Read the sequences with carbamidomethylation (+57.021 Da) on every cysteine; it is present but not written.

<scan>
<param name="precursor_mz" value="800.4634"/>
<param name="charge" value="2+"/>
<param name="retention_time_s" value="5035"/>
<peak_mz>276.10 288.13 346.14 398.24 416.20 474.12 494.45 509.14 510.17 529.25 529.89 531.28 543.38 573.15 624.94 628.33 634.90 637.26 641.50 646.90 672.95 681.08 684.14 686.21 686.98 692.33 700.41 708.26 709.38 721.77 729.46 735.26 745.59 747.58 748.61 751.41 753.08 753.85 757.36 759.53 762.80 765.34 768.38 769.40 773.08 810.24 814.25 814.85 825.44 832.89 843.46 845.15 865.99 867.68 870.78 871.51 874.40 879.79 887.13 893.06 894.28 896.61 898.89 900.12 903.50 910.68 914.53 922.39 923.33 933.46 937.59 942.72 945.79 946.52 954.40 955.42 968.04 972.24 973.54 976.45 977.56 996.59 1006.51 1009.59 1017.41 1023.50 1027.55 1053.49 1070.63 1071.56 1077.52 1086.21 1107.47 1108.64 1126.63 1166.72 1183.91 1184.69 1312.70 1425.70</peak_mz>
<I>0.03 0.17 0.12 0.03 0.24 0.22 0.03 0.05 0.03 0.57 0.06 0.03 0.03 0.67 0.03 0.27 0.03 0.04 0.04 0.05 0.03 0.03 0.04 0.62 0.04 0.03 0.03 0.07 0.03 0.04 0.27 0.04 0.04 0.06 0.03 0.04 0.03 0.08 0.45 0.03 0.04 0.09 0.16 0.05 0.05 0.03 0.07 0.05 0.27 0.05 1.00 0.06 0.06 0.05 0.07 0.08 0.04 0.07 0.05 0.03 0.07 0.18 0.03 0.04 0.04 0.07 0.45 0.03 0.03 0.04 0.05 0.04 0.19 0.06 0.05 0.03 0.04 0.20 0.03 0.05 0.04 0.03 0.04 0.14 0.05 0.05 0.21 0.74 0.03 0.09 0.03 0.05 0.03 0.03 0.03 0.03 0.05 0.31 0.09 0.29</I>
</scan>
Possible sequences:
1) (+27.99)-GLFQVLAGGTVLQLR (0.90)
Cleavages seen: 11 of 14; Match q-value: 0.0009; Taxon: Mus musculus; Measured neutral mass: 1598.912 Da; Residues the ladder does not order: G1-F3
Peak annotations: 843.46 [y8]; 1053.49 [b11-H2O]; 573.15 [b5]; 686.21 [b6]; 529.25 [y4]; 914.53 [y9]; 757.36 [b7]; 1184.69 [b12]; 1425.70 [b14]; 825.44 [y8-H2O]; 628.33 [y5]; 729.46 [y6]; 416.20 [y3]; 474.12 [b4]; 1027.55 [y10]; 288.13 [y2]; 768.38 [y7-H2O]; 1009.59 [y10-H2O]; 346.14 [b3]; 1071.56 [b11]; 1312.70 [b13]; 871.51 [b9]; 954.40 [b10-H2O]; 1126.63 [y11]; 398.24 [y3-H2O]

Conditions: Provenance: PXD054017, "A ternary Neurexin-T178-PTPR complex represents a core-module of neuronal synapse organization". Species in the dataset: Mus musculus and Rattus norvegicus. Protein digestion was performed with trypsin. Fragmentation: CID. MS2 resolution: low (0.5 m/z tolerance).